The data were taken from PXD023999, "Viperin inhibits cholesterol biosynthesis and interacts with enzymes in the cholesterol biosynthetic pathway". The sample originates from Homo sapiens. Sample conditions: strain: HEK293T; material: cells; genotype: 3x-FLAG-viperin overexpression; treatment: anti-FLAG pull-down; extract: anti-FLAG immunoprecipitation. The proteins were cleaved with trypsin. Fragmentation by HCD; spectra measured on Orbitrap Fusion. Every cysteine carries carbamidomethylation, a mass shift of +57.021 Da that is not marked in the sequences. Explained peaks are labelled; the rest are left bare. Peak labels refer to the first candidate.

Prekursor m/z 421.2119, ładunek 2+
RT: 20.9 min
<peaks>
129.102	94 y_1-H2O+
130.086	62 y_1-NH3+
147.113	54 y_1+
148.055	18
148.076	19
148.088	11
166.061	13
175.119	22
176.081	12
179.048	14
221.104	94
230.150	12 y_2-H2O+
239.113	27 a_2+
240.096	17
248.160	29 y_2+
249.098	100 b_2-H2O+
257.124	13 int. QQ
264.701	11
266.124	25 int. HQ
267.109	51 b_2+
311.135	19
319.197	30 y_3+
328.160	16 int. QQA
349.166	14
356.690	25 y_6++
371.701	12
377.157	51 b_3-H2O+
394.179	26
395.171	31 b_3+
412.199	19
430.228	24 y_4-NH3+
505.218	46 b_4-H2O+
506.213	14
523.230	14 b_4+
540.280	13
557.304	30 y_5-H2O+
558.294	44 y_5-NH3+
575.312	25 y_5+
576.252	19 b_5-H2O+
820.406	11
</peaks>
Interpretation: EHQQATK
Conf.: firm
Next best: none found
Mods: none
Chemical formula: C34H56N12O13
Error: +0.3 ppm
Share of listed intensity explained: 70%
Cleavages seen: 6 of 6
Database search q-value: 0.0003
Protein: Ubiquitin carboxyl-terminal hydrolase 15 (USP15, Q9Y4E8)
Taxon: Homo sapiens